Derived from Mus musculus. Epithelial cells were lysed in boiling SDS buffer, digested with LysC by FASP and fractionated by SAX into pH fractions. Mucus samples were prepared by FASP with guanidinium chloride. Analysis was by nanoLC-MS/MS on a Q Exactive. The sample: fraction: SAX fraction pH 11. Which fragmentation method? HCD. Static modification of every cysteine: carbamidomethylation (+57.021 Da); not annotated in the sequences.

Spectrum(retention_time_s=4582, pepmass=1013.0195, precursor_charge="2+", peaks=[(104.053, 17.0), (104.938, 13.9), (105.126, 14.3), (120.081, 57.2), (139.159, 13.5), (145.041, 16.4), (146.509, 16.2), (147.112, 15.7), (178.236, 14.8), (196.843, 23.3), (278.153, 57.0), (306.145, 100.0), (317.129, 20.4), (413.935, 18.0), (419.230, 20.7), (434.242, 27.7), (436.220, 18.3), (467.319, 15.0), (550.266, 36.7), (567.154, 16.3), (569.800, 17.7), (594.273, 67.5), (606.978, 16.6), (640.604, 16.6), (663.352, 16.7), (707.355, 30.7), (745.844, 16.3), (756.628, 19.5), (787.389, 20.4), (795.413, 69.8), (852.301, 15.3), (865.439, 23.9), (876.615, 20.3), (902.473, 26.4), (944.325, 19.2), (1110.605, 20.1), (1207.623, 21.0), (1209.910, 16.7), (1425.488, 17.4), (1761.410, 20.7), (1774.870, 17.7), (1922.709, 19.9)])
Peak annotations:
- y1, 147.112
- y2, 278.153
- y4, 436.220
- y5, 550.266
- y6, 663.352
- b8, 902.473
- b10 2+, 569.800
- b14 2+, 795.413
- b11-H2O, 1207.623
- b16-H2O 2+, 865.439
- imm M, 104.053
- imm F, 120.081
Best match: EAGVERFIHVSHLNASMK
Conf.: probable
PTMs: none | Backbone bonds with an ion: 7 of 17 | Protein: NADH dehydrogenase [ubiquinone] 1 alpha subcomplex subunit 9, mitochondrial (Ndufa9, Q9DC69) | Position in protein: 158-175 | Protein's organism: Mus musculus | Stretches of unproven order: E1-I8, H9-V10, S11-H12, A15-S16